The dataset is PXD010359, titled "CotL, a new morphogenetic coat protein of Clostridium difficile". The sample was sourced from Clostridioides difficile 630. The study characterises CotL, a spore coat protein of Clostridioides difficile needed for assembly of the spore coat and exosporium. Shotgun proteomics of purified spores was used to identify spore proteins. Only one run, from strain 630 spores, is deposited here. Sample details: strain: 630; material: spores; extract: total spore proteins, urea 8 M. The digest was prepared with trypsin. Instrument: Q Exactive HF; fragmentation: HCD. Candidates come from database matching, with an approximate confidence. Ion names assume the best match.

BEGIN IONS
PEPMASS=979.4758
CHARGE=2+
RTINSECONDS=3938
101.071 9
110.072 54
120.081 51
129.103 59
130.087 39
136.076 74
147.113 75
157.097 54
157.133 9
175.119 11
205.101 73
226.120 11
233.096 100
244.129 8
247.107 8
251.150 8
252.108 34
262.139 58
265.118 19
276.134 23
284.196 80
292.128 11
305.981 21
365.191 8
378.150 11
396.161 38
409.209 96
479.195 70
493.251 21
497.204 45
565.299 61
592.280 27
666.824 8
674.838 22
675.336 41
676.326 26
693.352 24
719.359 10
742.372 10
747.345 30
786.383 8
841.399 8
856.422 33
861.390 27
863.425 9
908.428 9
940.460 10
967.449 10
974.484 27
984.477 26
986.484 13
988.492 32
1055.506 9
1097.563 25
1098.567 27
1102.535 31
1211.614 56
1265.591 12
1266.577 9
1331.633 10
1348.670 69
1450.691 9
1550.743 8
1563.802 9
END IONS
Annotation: 147.113 [y1+ +K] | 262.139 [y2+ +D] | 409.209 [y3+ +F] | 565.299 [y5+ +GV] | 693.352 [y6+ +Q] | 856.422 [y7+ +Y] | 984.477 [y8+ +Q] | 1097.563 [y9+ +L] | 1211.614 [y10+ +N] | 1348.670 [y11+ +H] | 674.838 [y11++] | 863.425 [y14++ +YTI] | 233.096 [b2+ +TM] | 396.161 [b3+ +Y] | 497.204 [b4+ +T] | 747.345 [b6+ +IH] | 861.390 [b7+ +N] | 974.484 [b8+ +L] | 1102.535 [b9+ +Q] | 1265.591 [b10+ +Y] | 1450.691 [b12+ +QG] | 129.103 [y1-H2O+] | 130.087 [y1-NH3+] | 244.129 [y2-H2O+] | 675.336 [y6-H2O+] | 676.326 [y6-NH3+] | 967.449 [y8-NH3+] | 1331.633 [y11-NH3+] | 378.150 [b3-H2O+] | 479.195 [b4-H2O+] | 592.280 [b5-H2O+] | 205.101 [a2+] | 719.359 [a6+] | 157.097 [GV internal] | 247.107 [YT-H2O internal] | 251.150 [IH internal] | 252.108 [HN internal] | 265.118 [YT internal] | 292.128 [QY internal] | 365.191 [IHN internal] | 493.251 [HNLQ internal] | 101.071 [imm Q] | 110.072 [imm H] | 120.081 [imm F] | 136.076 [imm Y] | 1098.567 [y9+ isotope]
Ranked matches:
* TMYTIHNLQYQGVFDK 0.99
Calculated monoisotopic mass: 1956.9404 Da
Intensity explained: 85%
Protein: Glycogen synthase (glgA, Q18A79)
Organism: Clostridioides difficile
Order not fixed by the main ion series: T1-M2